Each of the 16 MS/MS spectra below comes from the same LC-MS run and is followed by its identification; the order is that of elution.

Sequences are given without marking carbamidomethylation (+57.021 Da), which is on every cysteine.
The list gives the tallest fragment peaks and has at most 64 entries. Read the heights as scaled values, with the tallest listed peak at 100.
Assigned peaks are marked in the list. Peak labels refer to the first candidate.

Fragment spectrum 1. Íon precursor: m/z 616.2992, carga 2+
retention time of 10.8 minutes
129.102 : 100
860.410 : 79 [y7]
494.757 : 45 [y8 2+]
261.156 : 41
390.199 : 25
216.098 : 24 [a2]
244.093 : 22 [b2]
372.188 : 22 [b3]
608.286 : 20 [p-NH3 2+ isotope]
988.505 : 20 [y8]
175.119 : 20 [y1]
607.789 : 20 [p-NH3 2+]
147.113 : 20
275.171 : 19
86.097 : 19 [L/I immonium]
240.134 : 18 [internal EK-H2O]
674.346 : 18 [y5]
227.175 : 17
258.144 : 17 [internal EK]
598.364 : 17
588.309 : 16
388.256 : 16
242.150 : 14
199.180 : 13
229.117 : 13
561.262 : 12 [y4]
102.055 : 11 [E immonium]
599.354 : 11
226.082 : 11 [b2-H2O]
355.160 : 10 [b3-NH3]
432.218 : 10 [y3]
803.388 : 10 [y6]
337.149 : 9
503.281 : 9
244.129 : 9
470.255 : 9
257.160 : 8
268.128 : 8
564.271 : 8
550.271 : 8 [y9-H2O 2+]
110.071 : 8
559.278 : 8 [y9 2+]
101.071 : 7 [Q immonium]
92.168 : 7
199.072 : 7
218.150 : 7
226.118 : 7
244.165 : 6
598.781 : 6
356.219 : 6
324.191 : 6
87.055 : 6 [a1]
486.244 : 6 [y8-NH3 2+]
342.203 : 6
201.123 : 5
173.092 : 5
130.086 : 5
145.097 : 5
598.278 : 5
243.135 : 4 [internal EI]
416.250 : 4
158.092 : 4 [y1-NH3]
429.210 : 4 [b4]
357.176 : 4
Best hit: NEKGEIEQER
Probability correct: 0.99
Formula: C49H82N16O21
Calculated mass: 1230.5840 Da
Share of listed intensity explained: 49%
Bond coverage: 8 of 9
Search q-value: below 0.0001
Residues whose order the peaks leave open: Q8-E9

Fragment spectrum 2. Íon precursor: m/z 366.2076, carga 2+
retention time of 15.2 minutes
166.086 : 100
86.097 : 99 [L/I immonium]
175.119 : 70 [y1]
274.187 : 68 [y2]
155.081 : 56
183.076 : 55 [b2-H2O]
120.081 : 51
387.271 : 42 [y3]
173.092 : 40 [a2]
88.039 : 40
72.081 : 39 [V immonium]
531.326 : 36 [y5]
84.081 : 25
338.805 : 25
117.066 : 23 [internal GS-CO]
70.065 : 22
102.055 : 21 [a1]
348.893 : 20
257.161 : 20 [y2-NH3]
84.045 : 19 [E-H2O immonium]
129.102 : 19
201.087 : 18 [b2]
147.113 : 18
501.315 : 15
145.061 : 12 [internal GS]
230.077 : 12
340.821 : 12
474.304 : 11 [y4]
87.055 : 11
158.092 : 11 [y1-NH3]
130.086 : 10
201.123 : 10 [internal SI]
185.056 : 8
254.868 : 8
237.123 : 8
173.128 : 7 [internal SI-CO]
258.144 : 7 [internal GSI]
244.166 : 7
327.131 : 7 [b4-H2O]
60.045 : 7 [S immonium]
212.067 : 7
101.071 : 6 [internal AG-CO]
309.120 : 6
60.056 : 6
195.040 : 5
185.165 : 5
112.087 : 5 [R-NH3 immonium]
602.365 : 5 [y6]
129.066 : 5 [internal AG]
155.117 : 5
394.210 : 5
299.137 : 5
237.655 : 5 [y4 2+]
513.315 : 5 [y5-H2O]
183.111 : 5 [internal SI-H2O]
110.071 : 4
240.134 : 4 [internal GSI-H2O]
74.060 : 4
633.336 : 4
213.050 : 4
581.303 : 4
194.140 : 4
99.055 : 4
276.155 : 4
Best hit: EAGSIVR
Probability correct: 0.99
Formula: C30H54N10O11
Calculated mass: 730.3974 Da
Share of listed intensity explained: 55%
Bond coverage: 6 of 6
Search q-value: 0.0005
Residues whose order the peaks leave open: none

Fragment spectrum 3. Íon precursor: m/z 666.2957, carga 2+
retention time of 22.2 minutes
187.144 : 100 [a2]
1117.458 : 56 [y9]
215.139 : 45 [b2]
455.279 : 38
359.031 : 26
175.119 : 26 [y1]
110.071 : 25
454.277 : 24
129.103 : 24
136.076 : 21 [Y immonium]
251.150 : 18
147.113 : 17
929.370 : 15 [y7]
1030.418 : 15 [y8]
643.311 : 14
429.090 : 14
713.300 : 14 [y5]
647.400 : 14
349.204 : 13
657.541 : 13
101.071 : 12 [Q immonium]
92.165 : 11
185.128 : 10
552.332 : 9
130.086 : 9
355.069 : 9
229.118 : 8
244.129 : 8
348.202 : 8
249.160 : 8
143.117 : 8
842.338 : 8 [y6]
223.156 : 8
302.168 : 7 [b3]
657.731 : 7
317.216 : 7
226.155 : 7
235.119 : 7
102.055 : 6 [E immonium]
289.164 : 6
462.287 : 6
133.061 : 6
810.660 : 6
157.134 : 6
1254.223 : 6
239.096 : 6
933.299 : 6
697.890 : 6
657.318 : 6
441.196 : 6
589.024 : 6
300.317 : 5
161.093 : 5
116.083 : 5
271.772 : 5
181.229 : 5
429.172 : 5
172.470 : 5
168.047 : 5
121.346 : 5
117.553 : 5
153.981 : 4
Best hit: TLSTSEQCYSR
Probability correct: 0.99
Formula: C53H86N16O22S
Calculated mass: 1330.5823 Da
Share of listed intensity explained: 40%
Bond coverage: 6 of 10
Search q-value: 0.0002
Taxon: Mus musculus
Residues whose order the peaks leave open: T1-L2, Q7-S10

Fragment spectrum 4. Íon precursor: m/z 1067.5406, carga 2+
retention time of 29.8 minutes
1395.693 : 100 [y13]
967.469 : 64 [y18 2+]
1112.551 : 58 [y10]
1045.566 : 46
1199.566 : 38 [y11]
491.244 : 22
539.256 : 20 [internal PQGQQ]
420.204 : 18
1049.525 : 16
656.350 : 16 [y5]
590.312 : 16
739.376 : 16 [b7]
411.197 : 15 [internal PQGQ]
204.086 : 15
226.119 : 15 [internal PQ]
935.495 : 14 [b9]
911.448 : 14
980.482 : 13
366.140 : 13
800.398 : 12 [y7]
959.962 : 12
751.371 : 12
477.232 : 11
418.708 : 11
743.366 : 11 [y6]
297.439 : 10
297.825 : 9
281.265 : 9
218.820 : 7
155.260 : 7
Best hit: LSPQGQQPVSPQSGSPQQQR
Probability correct: 0.90
Formula: C88H144N30O32
Calculated mass: 2133.0563 Da
Share of listed intensity explained: 59%
Bond coverage: 7 of 19
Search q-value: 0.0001
Taxon: Mus musculus
Residues whose order the peaks leave open: L1-S2, P3-Q7, P8-V9, P11-S13, P16-R20

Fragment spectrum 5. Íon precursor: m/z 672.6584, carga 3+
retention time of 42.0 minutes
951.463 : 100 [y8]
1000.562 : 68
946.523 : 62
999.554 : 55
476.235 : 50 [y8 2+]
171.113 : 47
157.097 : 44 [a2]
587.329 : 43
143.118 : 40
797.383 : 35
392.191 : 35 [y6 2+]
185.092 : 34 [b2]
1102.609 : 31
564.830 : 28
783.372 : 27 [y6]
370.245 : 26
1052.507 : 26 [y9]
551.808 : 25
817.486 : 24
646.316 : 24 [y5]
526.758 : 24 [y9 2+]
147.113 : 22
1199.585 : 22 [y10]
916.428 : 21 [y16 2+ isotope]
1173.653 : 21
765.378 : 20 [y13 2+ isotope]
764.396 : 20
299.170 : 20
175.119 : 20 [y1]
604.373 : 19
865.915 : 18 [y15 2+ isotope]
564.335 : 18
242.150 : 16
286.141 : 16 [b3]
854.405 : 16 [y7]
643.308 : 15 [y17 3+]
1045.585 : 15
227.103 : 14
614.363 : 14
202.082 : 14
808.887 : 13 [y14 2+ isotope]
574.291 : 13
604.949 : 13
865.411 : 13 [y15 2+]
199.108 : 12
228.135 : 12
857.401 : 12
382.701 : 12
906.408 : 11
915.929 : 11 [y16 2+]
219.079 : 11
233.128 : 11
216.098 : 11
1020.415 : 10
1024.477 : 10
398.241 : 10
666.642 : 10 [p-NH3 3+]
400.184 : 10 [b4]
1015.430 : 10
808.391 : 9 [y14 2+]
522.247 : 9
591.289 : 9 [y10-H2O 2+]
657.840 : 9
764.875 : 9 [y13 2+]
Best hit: SPTNSSEIFTPAHEENVR with an M+1 precursor
Probability correct: 0.90
Formula: C85H131N25O32
Calculated mass: 2013.9392 Da
Share of listed intensity explained: 41%
Bond coverage: 12 of 17
Residues whose order the peaks leave open: S6-I8, E14-V17

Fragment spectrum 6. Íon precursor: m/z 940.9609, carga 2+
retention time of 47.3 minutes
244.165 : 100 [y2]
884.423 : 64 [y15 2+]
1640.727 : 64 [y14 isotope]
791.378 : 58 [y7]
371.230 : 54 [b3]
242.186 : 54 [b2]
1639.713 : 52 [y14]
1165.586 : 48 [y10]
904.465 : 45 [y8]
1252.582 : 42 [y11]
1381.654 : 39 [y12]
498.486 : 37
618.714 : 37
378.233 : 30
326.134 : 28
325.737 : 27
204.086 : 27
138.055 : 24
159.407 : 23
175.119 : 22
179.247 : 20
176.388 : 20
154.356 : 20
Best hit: LKEEESFNIQNSMSPK
Probability correct: 0.99
Formula: C80H129N21O29S
Calculated mass: 1879.8986 Da
Share of listed intensity explained: 66%
Bond coverage: 9 of 15
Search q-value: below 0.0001
Taxon: Mus musculus
Residues whose order the peaks leave open: F7-N8, Q10-S14, P15-K16

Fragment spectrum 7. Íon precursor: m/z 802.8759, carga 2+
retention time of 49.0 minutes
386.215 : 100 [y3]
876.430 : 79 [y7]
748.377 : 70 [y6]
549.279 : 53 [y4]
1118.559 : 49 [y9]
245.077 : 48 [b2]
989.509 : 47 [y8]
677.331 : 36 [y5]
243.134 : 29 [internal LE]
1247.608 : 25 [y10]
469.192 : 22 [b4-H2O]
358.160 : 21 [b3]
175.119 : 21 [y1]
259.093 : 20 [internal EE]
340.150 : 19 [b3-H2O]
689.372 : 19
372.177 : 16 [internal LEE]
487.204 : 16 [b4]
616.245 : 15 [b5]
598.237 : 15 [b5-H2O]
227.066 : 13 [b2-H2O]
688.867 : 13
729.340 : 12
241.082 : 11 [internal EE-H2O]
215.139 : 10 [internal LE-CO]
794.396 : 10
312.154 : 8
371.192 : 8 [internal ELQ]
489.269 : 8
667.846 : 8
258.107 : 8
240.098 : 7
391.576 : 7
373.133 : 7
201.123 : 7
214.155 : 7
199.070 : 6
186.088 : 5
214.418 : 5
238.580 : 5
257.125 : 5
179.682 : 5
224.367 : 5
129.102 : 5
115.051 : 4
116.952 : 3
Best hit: EDLEELQAQYPNR
Probability correct: 0.90
Formula: C68H105N19O26
Calculated mass: 1603.7478 Da
Share of listed intensity explained: 81%
Bond coverage: 10 of 12
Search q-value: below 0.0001
Taxon: Mus musculus
Residues whose order the peaks leave open: E1-D2, P11-N12

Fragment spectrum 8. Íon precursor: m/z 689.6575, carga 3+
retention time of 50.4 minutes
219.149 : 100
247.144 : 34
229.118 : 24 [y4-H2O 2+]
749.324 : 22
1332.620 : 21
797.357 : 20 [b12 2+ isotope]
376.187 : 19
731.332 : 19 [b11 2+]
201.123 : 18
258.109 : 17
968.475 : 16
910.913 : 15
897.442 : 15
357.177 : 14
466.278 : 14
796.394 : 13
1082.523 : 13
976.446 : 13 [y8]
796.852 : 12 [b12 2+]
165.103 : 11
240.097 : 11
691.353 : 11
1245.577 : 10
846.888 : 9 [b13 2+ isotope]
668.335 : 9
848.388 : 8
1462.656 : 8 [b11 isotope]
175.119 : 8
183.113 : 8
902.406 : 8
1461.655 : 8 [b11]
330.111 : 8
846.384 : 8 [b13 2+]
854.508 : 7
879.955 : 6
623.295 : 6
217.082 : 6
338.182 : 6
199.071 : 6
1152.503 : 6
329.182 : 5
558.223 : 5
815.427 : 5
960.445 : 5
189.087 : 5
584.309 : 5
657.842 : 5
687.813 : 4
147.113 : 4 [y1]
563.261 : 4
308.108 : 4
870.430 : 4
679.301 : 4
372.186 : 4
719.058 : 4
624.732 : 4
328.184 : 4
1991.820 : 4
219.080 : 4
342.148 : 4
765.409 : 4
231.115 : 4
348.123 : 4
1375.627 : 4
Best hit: (+42.01)-AAYSWWRQPSWMVDNK
Probability correct: 0.90
Formula: C96H131N25O25S
Calculated mass: 2065.9469 Da
Share of listed intensity explained: 18%
Bond coverage: 5 of 15
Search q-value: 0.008
Taxon: Mus musculus
Residues whose order the peaks leave open: A1-Q8, P9-W11, D14-N15

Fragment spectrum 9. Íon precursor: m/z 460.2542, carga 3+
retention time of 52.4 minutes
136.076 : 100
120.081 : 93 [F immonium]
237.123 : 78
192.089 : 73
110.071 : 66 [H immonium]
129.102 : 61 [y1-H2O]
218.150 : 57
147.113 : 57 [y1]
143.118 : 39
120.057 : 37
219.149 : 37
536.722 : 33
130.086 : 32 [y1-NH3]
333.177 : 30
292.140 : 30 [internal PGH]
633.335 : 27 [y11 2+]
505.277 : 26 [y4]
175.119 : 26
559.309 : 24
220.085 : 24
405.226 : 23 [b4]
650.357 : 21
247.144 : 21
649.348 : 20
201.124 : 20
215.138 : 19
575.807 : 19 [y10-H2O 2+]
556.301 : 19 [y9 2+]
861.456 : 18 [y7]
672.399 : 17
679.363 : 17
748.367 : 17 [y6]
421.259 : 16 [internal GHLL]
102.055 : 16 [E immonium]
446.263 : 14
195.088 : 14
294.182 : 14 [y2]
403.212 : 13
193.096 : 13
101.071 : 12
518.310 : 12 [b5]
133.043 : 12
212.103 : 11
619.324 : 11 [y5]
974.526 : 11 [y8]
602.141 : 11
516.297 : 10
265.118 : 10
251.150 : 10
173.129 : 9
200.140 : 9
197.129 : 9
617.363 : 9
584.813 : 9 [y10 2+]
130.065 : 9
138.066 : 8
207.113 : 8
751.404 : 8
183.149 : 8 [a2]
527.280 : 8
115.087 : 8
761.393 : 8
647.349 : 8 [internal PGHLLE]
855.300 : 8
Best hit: LPGHLLENPNFK
Probability correct: 0.99
Formula: C64H99N17O17
Calculated mass: 1377.7405 Da
Share of listed intensity explained: 39%
Bond coverage: 10 of 11
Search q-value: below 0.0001
Taxon: Mus musculus
Residues whose order the peaks leave open: P9-N10

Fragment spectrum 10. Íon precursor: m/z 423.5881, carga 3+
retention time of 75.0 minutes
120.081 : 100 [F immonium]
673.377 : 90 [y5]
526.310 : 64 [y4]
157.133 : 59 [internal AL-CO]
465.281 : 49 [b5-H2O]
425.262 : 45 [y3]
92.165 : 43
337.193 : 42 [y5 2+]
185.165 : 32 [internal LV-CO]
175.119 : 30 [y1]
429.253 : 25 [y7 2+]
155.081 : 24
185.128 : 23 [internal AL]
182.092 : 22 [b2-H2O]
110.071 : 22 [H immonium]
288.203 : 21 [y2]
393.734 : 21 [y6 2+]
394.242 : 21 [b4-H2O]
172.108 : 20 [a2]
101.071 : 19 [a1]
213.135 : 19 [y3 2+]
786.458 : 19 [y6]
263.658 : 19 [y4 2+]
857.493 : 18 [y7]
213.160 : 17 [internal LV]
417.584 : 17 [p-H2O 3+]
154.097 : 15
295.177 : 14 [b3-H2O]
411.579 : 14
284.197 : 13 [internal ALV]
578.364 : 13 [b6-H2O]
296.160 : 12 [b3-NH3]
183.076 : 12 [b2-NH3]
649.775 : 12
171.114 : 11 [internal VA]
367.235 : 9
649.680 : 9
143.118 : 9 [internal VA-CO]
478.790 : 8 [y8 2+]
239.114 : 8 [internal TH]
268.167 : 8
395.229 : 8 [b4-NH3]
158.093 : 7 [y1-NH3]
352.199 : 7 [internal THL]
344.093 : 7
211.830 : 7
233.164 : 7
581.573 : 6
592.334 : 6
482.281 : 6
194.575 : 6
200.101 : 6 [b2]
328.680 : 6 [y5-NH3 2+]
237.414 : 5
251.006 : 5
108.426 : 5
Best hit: QALVAIFTHLR
Probability correct: 0.99
Formula: C59H97N17O14
Calculated mass: 1267.7401 Da
Share of listed intensity explained: 83%
Bond coverage: 9 of 10
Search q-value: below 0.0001
Taxon: Mus musculus
Residues whose order the peaks leave open: Q1-A2

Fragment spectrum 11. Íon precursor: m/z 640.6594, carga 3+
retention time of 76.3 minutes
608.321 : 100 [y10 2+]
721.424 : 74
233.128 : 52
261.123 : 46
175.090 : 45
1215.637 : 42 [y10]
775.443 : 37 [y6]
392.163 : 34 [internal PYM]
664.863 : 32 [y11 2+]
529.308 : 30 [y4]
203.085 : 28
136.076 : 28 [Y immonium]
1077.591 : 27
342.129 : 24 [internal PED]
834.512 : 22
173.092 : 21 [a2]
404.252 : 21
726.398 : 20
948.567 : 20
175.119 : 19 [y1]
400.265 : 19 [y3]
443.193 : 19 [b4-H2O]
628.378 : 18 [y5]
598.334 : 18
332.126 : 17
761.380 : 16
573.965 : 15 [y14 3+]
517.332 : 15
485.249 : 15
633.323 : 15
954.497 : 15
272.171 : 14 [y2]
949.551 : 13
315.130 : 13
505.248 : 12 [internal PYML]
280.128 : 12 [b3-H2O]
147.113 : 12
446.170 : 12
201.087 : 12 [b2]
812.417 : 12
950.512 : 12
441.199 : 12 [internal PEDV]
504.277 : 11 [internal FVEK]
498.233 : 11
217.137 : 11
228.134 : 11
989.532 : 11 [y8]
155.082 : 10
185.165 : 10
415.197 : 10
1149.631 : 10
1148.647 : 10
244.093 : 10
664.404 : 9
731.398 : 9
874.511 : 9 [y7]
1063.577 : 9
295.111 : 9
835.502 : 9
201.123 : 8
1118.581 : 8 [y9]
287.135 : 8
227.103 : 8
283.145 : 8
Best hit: EAPYMLPEDVFVEKPR
Probability correct: 0.99
Formula: C88H134N20O26S
Calculated mass: 1918.9499 Da
Share of listed intensity explained: 43%
Bond coverage: 12 of 15
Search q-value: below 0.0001
Taxon: Mus musculus
Residues whose order the peaks leave open: E1-A2, P3-M5

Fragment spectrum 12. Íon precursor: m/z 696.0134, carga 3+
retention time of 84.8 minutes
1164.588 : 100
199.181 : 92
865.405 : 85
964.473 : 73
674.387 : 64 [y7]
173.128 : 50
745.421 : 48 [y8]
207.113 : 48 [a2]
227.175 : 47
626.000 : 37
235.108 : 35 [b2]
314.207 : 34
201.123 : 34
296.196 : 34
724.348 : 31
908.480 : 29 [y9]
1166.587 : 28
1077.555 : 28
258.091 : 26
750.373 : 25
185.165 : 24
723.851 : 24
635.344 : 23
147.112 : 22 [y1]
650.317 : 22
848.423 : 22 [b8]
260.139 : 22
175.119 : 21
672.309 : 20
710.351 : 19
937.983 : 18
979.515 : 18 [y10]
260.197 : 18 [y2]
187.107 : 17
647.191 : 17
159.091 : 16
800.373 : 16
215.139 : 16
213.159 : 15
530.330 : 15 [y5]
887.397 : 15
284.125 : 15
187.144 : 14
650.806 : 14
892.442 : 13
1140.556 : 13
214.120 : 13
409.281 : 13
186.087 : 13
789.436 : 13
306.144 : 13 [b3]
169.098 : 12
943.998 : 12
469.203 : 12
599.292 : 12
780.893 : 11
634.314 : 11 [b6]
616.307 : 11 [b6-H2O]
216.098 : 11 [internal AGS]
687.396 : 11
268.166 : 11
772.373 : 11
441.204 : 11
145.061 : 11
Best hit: SFANTLVDVCAYAGSGNVLK
Probability correct: 0.99
Formula: C91H144N24O30S
Calculated mass: 2085.0201 Da
Share of listed intensity explained: 22%
Bond coverage: 11 of 19
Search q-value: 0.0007
Taxon: Mus musculus
Residues whose order the peaks leave open: S1-F2, N4-L6, V7-D8, V9-C10, G14-S15, G16-V18
Likely also present: LLSLVDDEAFIR (2+, m/z 695.88): y1 175.119, b2 227.175, b3 314.207, y6 750.373, y7 865.405, y8 964.473, y9 1077.555, y10 1164.588

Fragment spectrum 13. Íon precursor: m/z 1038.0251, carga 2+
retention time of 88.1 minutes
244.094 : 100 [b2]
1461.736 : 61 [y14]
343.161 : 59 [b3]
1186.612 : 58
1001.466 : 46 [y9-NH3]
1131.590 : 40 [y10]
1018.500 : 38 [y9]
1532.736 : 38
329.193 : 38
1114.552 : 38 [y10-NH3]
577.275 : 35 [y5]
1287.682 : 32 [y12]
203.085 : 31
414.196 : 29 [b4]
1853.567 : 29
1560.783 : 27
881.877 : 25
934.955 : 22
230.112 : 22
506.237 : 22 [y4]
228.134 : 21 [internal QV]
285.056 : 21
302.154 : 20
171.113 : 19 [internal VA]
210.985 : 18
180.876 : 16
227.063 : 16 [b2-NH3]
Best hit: DQVASLSSGVIQEALANNMK
Probability correct: 0.90
Formula: C86H147N25O32S
Calculated mass: 2074.0365 Da
Share of listed intensity explained: 60%
Bond coverage: 9 of 19
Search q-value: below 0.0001
Taxon: Mus musculus
Residues whose order the peaks leave open: D1-Q2, S5-L6, G9-V10, Q12-L15, N17-K20

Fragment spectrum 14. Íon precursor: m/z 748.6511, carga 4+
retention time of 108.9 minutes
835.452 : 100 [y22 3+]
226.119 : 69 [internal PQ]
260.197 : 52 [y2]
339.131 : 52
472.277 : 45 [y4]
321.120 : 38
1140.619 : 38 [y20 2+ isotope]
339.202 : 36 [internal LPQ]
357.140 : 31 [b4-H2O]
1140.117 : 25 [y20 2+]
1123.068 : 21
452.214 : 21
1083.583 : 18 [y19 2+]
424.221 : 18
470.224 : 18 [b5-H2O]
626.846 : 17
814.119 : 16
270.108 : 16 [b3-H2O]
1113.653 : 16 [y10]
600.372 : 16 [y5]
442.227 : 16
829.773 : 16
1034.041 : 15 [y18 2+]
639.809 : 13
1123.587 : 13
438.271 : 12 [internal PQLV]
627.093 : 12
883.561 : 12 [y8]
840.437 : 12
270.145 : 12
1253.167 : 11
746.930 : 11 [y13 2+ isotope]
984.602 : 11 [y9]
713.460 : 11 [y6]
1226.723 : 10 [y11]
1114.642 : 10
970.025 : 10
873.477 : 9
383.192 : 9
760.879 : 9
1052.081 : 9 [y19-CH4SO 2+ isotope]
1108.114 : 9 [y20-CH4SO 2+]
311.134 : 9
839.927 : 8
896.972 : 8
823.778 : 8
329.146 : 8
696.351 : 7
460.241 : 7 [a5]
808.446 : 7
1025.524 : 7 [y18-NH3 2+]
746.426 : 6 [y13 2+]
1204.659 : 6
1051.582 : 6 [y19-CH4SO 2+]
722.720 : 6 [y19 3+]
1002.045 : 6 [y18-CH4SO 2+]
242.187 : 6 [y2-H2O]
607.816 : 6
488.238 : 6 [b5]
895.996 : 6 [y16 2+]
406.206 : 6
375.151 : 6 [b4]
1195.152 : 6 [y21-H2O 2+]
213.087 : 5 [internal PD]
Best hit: EASSLPQLVEM(+15.99)IADHQIETGLLKPDLK
Probability correct: 0.99
Formula: C131H219N33O44S
Calculated mass: 2990.5634 Da
Share of listed intensity explained: 62%
Bond coverage: 15 of 26
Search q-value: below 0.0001
Taxon: Mus musculus
Residues whose order the peaks leave open: E1-S4, P6-Q7, E10-M11, I12-D14, H15-Q16, G20-L21, P24-D25, L26-K27

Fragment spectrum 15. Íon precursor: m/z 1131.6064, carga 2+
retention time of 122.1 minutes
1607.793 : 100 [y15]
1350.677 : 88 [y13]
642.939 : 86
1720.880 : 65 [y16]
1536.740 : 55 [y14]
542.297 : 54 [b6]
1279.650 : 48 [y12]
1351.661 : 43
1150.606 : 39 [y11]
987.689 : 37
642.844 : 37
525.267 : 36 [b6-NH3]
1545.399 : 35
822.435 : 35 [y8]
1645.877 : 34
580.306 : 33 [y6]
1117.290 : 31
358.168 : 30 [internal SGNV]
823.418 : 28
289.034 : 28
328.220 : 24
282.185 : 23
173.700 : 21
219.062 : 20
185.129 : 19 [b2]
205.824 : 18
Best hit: ALSGNVIAWAESQIEIFGGATK
Probability correct: 0.90
Formula: C102H160N26O32
Calculated mass: 2261.1692 Da
Share of listed intensity explained: 56%
Bond coverage: 9 of 21
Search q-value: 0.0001
Taxon: Mus musculus
Residues whose order the peaks leave open: A1-L2, S3-V6, S12-I14, E15-I16, F17-K22

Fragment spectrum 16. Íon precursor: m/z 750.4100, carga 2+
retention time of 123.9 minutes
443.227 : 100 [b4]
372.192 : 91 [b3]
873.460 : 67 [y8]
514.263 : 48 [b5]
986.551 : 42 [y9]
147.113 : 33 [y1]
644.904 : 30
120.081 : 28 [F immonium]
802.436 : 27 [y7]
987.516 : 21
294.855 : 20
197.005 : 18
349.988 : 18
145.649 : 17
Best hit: (-17.03)-QFLAALADLQEAVK
Probability correct: 0.90
Formula: C69H110N16O21
Calculated mass: 1498.8031 Da
Share of listed intensity explained: 78%
Bond coverage: 6 of 13
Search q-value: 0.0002
Taxon: Mus musculus
Residues whose order the peaks leave open: Q1-L3, D8-V13

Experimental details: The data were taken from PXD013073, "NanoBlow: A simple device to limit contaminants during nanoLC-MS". The sample originates from Mus musculus. Whole mouse brain lysed in SDC, reduced/alkylated, trypsin digested, HLB-SPE cleanup; Easy-nLC 1000 with 7 cm C18-AQ column, 12 or 120 min gradients, Q Exactive positive mode, top-15 DDA HCD. Recorded for this sample: material: brain tryptic digest; dose: 100 ng peptide injected. Peptides were generated by digestion with trypsin. Instrument and fragmentation method: Q Exactive, HCD.